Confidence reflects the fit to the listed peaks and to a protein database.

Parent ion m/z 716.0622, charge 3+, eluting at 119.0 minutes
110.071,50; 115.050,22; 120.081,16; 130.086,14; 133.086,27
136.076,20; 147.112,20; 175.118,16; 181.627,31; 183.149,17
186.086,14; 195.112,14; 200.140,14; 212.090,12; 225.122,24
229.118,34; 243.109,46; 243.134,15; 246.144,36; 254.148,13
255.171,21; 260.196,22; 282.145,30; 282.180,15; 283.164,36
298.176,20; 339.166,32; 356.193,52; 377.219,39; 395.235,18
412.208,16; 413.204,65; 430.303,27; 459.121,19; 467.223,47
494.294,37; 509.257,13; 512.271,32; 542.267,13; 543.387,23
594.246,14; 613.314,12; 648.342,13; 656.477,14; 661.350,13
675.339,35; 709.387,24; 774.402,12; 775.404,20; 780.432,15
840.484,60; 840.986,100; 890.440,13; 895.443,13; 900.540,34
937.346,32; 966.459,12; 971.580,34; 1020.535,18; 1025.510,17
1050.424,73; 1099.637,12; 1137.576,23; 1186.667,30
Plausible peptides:
* [Gln->pyro-Glu]-QLGGQPPSIVSGAADEILAVLK (0.99)
Modifications: cyclisation to pyroglutamate on the N-terminus
Chemical formula: C96H160N24O31
Mass error: -1.6 ppm
Explained intensity: 41%
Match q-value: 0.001
Precursor neutral mass: 2145.165 Da
Fragment matches: 130.086 [y_1-NH3], 147.112 [y_1], 225.122 [b_2], 243.109 [int GGQ], 254.148 [a_3], 260.196 [y_2], 282.145 [b_3], 298.176 [int PSI], 339.166 [b_4], 356.193 [int LGGQ], 430.303 [y_4], 467.223 [b_5], 494.294 [int PPSIV], 543.387 [y_5], 656.477 [y_6], 840.484 [y_17^2], 840.986 [y_17^2 isotope], 900.540 [y_8], 971.580 [y_9], 1099.637 [y_11], 1186.667 [y_12]

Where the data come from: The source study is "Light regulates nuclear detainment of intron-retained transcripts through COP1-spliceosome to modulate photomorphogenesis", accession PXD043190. Source species: Arabidopsis thaliana. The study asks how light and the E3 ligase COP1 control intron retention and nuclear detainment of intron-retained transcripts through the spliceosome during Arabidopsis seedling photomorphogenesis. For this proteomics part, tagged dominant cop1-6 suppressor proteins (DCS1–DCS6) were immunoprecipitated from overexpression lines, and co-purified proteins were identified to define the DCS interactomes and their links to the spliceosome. Sample conditions: genotype: DCS3 overexpression (HA tag); treatment: immunoprecipitation bait DCS3 (HA tag). The proteins were cleaved with trypsin. The instrument in this experiment was Orbitrap Fusion; ions were fragmented by HCD.